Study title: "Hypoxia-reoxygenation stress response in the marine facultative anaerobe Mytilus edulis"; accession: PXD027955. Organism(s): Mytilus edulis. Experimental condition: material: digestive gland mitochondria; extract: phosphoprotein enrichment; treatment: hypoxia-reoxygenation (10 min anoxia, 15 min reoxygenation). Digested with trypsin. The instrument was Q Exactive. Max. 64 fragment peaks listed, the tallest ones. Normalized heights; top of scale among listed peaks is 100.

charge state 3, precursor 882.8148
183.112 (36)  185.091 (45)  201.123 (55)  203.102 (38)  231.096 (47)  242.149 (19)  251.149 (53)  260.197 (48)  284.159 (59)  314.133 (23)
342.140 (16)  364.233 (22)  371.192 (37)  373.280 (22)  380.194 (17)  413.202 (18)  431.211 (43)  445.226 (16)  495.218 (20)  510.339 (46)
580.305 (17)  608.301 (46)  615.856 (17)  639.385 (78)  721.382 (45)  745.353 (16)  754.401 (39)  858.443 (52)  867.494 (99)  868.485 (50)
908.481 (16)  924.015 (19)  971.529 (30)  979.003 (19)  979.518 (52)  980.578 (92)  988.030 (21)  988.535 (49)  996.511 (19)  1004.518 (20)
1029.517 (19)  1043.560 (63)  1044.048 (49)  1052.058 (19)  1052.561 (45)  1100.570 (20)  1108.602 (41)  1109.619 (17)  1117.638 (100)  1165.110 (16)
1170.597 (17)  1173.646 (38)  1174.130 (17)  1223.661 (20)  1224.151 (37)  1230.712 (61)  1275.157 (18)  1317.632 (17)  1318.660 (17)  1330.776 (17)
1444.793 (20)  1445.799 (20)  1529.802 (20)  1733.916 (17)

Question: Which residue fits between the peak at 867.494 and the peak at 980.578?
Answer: Spacing 113.084 -> leucine or isoleucine (L/I), residue mass 113.084.

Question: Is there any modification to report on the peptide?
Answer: Yes; carbamidomethylation on C9.

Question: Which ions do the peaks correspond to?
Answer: y2 +LK (260.197), y3 +L (373.280), y4 +H (510.339), y5 +E (639.385), y6 +D (754.401), y7 +L (867.494), y8 +L (980.578), y9 +H (1117.638), y10 +L (1230.712), y10^2+ (615.856), y12 +DV (1444.793), y16^2+ (988.030), y17^2+ +Q (1052.058), y18^2+ +L (1108.602), y20^2+ +TE (1223.661), b2 +VT (201.123), b4 +TE (431.211), b11 (1317.632), b13 +VL (1529.802), b17^2+ (1004.518), y16-NH3^2+ (979.518), y17-NH3^2+ (1043.560), b2-H2O (183.112), b3-H2O (284.159), b4-H2O (413.202), TT-H2O internal (185.091), TT internal (203.102), TE internal (231.096), LQ internal (242.149), LH internal (251.149), LHL internal (364.233), ELQ internal (371.192), EHL internal (380.194), TTEL internal (445.226), LDEH internal (495.218), y17^2+ isotope (1052.561), y12 isotope (1445.799)

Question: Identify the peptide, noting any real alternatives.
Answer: VTTELQEIC(cam)KDVLHLLDEHLLK
Confidence: very high, 99%